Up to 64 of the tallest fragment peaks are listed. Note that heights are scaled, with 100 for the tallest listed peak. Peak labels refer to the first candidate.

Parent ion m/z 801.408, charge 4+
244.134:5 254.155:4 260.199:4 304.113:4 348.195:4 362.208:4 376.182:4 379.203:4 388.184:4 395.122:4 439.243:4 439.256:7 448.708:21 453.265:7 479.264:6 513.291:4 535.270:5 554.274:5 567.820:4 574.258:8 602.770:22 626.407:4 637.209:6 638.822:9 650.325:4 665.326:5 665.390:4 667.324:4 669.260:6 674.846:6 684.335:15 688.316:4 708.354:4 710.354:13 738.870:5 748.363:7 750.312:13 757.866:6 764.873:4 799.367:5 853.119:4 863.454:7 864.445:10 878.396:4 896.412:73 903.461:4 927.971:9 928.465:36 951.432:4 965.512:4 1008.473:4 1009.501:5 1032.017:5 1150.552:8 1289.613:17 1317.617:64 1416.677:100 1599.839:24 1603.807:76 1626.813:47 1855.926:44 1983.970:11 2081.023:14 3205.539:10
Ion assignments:
- 260.199: y2
- 684.335: y6
- 799.367: y7
- 896.412: y8
- 448.708: y8++
- 1009.501: y9
- 674.846: y12++
- 376.182: b6++
- 574.258: b9++
- 602.770: b10++
- 1317.617: b11
- 1416.677: b12
- 1626.813: b14
- 863.454: b15++
- 927.971: b16++
- 2081.023: b18
- 878.396: y8-H2O
- 748.363: b13-H2O++
- 1032.017: b18-H2O++
- 439.256: int. PIVE
Best candidate: RYASIC[Carbamidomethyl]QMHGIVPIVEPEILPDGDHDLK, 99%
Modified residues: carbamidomethylation on C6; Chemical formula: C141H224N38O43S2; Calculated mass: 3201.5951 Da; Bond coverage: 14 of 27; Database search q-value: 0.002; Peptide ends: one end was not made by the enzyme

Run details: Cleavage enzyme: trypsin. Instrument of acquisition: timsTOF Pro.